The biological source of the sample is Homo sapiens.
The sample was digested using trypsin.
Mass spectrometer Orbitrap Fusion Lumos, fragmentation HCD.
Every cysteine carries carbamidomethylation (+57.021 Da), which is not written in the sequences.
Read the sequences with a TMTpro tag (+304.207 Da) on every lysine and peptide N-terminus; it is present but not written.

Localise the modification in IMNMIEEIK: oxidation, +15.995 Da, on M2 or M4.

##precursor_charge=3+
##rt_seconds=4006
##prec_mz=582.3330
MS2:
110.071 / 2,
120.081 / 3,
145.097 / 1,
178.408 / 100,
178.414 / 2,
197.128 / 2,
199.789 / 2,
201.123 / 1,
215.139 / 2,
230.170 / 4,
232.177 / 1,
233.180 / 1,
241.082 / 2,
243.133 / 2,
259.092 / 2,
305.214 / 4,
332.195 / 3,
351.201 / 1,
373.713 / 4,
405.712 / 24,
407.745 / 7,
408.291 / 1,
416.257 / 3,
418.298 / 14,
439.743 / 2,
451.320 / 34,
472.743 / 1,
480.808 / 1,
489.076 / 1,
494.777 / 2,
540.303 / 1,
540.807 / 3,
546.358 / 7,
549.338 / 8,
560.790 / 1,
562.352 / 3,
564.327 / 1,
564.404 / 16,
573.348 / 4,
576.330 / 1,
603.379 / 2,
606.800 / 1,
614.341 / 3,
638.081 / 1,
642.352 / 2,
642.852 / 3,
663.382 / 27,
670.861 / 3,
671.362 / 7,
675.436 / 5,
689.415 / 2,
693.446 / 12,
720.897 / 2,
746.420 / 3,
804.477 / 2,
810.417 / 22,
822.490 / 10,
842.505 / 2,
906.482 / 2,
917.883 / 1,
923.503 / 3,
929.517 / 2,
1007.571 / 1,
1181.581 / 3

Judged by b2 at 549.338 and b3 at 663.382, the fit is to M4 and not to M2. IMNM(+15.99)IEEIK, with M4 as the site.

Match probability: 99%
Identified fragments: y1 at 451.320 | b3 at 663.382 | b4 at 810.417 | y2 at 564.404 | b1 at 418.298 | y3 at 693.446 | y4 at 822.490 | b2 at 549.338 | y3-H2O at 675.436 | intact tag at 305.214 | b5 at 923.503 | b7 at 1181.581 | b4-CH4SO at 746.420 | y4-H2O at 804.477 | int(IE-CO) at 215.139 | int(EE) at 259.092 | int(EE-H2O) at 241.082 | b5-NH3 at 906.482 | int(IE) at 243.133 | p-H2O³⁺ at 576.330